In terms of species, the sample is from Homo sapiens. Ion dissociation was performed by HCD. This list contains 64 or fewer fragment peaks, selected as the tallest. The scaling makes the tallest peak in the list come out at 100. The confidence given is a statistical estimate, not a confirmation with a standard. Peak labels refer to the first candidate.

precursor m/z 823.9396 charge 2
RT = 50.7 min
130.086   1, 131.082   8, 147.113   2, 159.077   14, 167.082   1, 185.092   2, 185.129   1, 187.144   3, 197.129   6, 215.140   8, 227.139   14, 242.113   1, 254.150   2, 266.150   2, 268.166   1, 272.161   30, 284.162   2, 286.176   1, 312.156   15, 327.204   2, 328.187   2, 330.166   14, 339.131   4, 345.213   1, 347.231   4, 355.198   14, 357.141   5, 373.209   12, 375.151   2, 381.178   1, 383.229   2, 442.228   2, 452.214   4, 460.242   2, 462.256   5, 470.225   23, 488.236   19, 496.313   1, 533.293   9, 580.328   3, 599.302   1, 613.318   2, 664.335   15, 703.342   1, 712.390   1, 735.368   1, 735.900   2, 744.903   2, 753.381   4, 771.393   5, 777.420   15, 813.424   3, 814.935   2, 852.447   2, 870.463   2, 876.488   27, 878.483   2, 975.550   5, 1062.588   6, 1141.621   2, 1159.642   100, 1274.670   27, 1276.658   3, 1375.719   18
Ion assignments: 130.086 = y1-NH3 | 131.082 = a2 | 147.113 = y1 | 159.077 = b2 | 167.082 = PS-H2O internal | 185.092 = PS internal | 185.129 = AL internal | 187.144 = LT-CO internal | 197.129 = LT-H2O internal | 215.140 = LT internal | 254.150 = b3-H2O | 266.150 = PSV-H2O internal | 268.166 = ALT-H2O internal | 272.161 = b3 | 284.162 = PSV internal | 286.176 = ALT internal | 312.156 = LTD-H2O internal | 330.166 = LTD internal | 345.213 = a4 | 347.231 = y3 | 355.198 = b4-H2O | 373.209 = b4 | 383.229 = PSVV internal | 460.242 = a5 | 462.256 = y4 | 470.225 = b5-H2O | 488.236 = b5 | 496.313 = PSVVI internal | 533.293 = y5 | 580.328 = y11++ | 664.335 = y6 | 735.900 = y14-H2O++ | 744.903 = y14++ | 753.381 = b8-H2O | 771.393 = b8 | 777.420 = y7 | 814.935 = parent-H2O++ | 852.447 = b9-H2O | 870.463 = b9 | 876.488 = y8 | 975.550 = y9 | 1062.588 = y10 | 1141.621 = y11-H2O | 1159.642 = y11 | 1274.670 = y12 | 1375.719 = y13
Assignment: SALTDPSVVIMADSLK
Match probability: 0.99
PTMs: none
Molecular formula: C71H123N17O25S
Calculated mass: 1645.8597 Da
Mass error: +3.0 ppm
Taxon: Homo sapiens
Neutral mass: 1645.865 Da
Stretches of unproven order: S1-A2, S14-L15